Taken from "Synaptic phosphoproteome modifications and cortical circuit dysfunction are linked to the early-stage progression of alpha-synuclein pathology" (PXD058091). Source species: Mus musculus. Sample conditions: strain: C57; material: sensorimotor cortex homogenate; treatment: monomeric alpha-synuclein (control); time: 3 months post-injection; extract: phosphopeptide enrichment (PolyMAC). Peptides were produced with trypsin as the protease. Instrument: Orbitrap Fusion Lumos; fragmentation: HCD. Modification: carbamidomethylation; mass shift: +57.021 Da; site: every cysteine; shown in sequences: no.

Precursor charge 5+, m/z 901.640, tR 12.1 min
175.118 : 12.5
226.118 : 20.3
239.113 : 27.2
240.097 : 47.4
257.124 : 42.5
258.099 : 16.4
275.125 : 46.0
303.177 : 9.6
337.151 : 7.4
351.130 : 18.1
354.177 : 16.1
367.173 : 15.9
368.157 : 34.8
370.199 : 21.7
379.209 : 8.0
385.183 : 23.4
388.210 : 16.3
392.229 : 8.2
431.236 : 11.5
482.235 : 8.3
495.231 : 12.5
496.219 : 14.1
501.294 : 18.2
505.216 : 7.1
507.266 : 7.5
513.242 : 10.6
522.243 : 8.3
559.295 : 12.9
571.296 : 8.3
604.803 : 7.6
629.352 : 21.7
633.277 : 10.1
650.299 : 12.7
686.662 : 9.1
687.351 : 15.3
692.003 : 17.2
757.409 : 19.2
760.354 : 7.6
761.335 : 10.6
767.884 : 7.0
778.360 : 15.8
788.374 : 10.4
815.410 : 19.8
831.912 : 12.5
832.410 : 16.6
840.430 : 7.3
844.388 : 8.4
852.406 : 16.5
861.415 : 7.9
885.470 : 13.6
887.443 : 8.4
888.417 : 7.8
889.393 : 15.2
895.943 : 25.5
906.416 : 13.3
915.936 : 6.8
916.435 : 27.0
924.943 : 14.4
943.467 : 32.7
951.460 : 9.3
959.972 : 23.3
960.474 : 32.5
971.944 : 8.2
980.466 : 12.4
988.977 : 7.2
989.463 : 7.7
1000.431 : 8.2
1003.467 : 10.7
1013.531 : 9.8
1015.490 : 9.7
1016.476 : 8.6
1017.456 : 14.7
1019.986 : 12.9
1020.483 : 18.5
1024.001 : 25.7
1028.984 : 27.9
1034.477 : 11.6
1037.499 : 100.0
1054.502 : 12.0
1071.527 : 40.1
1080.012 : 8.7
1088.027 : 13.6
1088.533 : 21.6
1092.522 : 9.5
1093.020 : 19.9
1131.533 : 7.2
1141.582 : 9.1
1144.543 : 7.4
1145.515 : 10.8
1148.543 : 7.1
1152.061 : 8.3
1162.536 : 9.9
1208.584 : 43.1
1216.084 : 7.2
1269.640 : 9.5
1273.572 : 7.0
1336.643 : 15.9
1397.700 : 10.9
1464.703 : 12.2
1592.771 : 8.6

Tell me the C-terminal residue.
Arginine, i.e. R.

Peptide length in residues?
35 residues long.

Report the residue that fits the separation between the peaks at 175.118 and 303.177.
Here the gap is 128.059, a match for glutamine (Q) with its residue mass of 128.059.

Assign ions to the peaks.
y16++: 1037.50
b2: 275.13
y9: 1208.58
QQ internal: 257.12
y8: 1071.53
y7: 943.47
b15++ isotope: 960.47
y16-NH3++: 1028.98
y14-NH3++: 916.44
b16++: 1024.00
b14++: 895.94
QQQ internal: 385.18
b15++: 959.97
b5: 629.35
b3-H2O: 370.20
b17++ isotope: 1088.53
QP internal: 226.12
y17-NH3++: 1093.02
y6: 815.41
b6: 757.41
b4: 501.29
y16+++: 692.00
b13++ isotope: 832.41
y13-NH3++: 852.41
b3: 388.21
QQP internal: 354.18
y10: 1336.64
y5: 687.35
y14++: 924.94
b7: 885.47
b17++: 1088.03
y4: 559.30
y1: 175.12
b13++: 831.91
y15-NH3++: 980.47
y11: 1464.70
y8-NH3: 1054.50
y3: 431.24
b11: 1397.70
QQQQ internal: 513.24
y12-NH3++: 788.37
b8: 1013.53
b16-NH3++: 1015.49
y2: 303.18
b10: 1269.64
b15-NH3++: 951.46
b9: 1141.58
y12: 1592.77
b9++: 571.30
QQQP internal: 482.24
QQQH internal: 522.24
b18++: 1152.06
b6++: 379.21
y9++: 604.80
b8++: 507.27
b19++: 1216.08
y15++: 988.98
b12++: 767.88

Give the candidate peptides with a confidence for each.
{"HHLLQQQQQQQHQQQQQQQPQQQQQQHQQQQQQQR": "firm"}

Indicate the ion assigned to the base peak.
m/z 1037.499 represents y16++, namely the last 16 residues (PQQQQQQHQQQQQQQR), charge 2+.

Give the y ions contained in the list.
y1, y2, y3, y4, y5, y6, y7, y8, y9, y10, y11, y12, y14, y15 and y16.